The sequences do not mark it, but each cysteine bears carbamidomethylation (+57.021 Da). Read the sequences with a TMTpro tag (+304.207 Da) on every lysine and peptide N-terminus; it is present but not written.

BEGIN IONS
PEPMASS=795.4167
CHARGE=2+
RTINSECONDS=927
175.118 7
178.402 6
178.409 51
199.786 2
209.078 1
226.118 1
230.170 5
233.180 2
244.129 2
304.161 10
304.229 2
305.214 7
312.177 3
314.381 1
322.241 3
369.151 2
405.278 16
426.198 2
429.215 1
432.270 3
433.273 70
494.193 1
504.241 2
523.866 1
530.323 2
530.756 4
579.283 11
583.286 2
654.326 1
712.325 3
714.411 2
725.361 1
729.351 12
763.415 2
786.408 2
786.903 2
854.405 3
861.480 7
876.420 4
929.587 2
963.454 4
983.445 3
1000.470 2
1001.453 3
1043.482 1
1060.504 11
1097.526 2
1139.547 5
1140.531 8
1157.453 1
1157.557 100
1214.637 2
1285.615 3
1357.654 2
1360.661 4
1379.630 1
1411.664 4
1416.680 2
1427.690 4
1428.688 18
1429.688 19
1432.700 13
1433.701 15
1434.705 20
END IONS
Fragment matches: {"y1": 175.118, "internal-PGA": 226.118, "y2": 304.161, "cleaved tag": 305.214, "a1": 405.278, "internal-PGAAE": 426.198, "internal-PPSF": 429.215, "b1": 433.273, "y4": 504.241, "b2": 530.323, "y10^2+": 530.756, "y11^2+": 579.283, "internal-PPSFPG": 583.286, "y7-NH3": 712.325, "b4": 714.411, "y7": 729.351, "p-H2O^2+": 786.408, "p-NH3^2+": 786.903, "b5": 861.480, "y8": 876.420, "y9": 963.454, "y10-NH3": 1043.482, "y10": 1060.504, "y11-H2O": 1139.547, "y11-NH3": 1140.531, "y11": 1157.557}
Matches: {"QPPSFPGAAEER": "near certain, 99%"}
Modified residues: only the fixed ones
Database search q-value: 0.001
Species: Homo sapiens
Precursor neutral mass: 1588.819 Da

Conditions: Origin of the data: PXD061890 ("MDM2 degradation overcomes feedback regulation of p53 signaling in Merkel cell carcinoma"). The sample material stems from Homo sapiens. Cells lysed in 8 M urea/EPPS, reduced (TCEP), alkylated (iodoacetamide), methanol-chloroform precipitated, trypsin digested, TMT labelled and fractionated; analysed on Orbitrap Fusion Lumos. Peptides were generated by digestion with trypsin. Spectra were acquired by HCD fragmentation; the instrument was Orbitrap Fusion Lumos.